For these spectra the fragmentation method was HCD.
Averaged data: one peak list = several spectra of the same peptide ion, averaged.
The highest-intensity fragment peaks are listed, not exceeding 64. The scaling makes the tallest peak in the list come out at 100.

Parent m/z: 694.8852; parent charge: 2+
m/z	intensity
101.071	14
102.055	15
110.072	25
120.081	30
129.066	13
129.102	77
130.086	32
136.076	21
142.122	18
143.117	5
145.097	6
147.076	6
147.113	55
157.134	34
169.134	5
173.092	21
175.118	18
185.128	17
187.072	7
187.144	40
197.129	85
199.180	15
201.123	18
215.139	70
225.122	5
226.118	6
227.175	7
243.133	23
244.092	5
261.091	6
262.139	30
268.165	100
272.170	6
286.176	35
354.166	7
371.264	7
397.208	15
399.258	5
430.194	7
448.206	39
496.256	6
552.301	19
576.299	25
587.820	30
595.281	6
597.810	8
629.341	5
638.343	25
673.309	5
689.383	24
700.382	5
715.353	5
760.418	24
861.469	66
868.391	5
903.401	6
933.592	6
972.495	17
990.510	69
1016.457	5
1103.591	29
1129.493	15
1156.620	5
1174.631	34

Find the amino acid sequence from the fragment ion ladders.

Precursor: m/z 694.8852; charge: 2+; neutral mass: 1387.756 Da.

y series read C-terminus first; origin at water plus a proton (19.018):
y1 147.113: +128.095 = K
y2 262.139: +115.026 = D
y ion 448.206: +186.067 = perhaps W, or A + D, or E + G (order unknown)
y ion 576.299: +128.093 = K
y ion 689.383: +113.084 = L/I
y ion 760.418: +71.035 = A
y ion 861.469: +101.051 = T
y ion 990.510: +129.041 = E
y ion 1103.591: +113.081 = L/I
y ion 1174.631: +71.040 = A
Beyond the last y ion, up to the whole peptide (MH+): 214.13 = perhaps L/I + T (order unknown)

The b series goes from the N-terminus, and its starting value is a proton (1.007):
b2 215.139: +214.132 = perhaps L/I + T (order unknown)
b3 286.176: +71.037 = A
b4 399.258: +113.082 = L/I
b ion 700.382: +301.124 = perhaps D + W (order unknown)

Combined: <gap 214.132>ALETALK<gap 186.067>DK. These steps give only the mass of each gap. L is written for L/I.

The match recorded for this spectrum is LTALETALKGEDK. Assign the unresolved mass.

The gap of 214.132 is LT, calculated 214.132.
The gap of 186.067 is GE, calculated 186.064.
The peptide's calculated mass is 1387.756 Da.

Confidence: almost certain
Peak annotations: 147.113 -> y1 | 262.139 -> y2 | 448.206 -> y4 | 576.299 -> y5 | 689.383 -> y6 | 760.418 -> y7 | 861.469 -> y8 | 990.510 -> y9 | 1103.591 -> y10 | 552.301 -> y10^2 | 1174.631 -> y11 | 587.820 -> y11^2 | 638.343 -> y12^2 | 215.139 -> b2 | 286.176 -> b3 | 399.258 -> b4 | 700.382 -> b7 | 129.102 -> y1-H2O | 130.086 -> y1-NH3 | 430.194 -> y4-H2O | 972.495 -> y9-H2O | 1156.620 -> y11-H2O | 197.129 -> b2-H2O | 268.165 -> b3-H2O | 187.144 -> a2 | 371.264 -> a4 | 145.097 -> internal-TA-CO | 157.134 -> internal-AL-CO | 173.092 -> internal-TA | 185.128 -> internal-AL | 187.072 -> internal-GE | 225.122 -> internal-LE-H2O | 243.133 -> internal-LE | 102.055 -> immonium E